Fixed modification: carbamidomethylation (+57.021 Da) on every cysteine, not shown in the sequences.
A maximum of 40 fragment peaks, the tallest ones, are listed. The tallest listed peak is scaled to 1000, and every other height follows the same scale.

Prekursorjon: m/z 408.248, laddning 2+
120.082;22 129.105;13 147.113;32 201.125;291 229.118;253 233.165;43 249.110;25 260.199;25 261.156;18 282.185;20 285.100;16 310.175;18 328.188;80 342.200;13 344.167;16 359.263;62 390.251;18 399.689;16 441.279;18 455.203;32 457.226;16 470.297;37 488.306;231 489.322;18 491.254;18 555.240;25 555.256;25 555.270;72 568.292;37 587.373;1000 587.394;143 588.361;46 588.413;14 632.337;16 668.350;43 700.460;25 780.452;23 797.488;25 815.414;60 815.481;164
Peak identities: y5 at 587.373; a2 at 201.125; b2 at 229.118; y4 at 488.306; precursor at 815.481; b3 at 328.188; y3 at 359.263; y4-H2O at 470.297; y1 at 147.113; y2 at 260.199; y6 at 700.460; b3-H2O at 310.175; b4 at 457.226; internal LVE at 342.200
Candidates:
* DLVEVLK	confident
Share of listed intensity explained: 73% | Bonds covered: 6 of 6 | Source protein: Annexin (D915_002889, A0A4E0RFB1) | Protein positions: 128-134 | Species: Fasciola hepatica | Neutral mass: 814.481 Da | Order not shown by the fragments: none

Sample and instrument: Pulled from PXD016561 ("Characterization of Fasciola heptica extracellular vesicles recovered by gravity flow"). The sample was obtained from Fasciola hepatica. Extracellular vesicles from 5 h adult worm excretory-secretory culture, concentrated by gravity flow dialysis (1000 kDa) and 0.2 µm filtered; in-solution trypsin digestion, C18 stage tip, nanoLC-ESI-MS/MS on Orbitrap Fusion, Mascot/Scaffold search. Experimental condition: material: extracellular vesicles from excretory-secretory products; time: adult stage, 5 h culture; extract: gravity flow dialysis isolation. Cleavage enzyme: trypsin.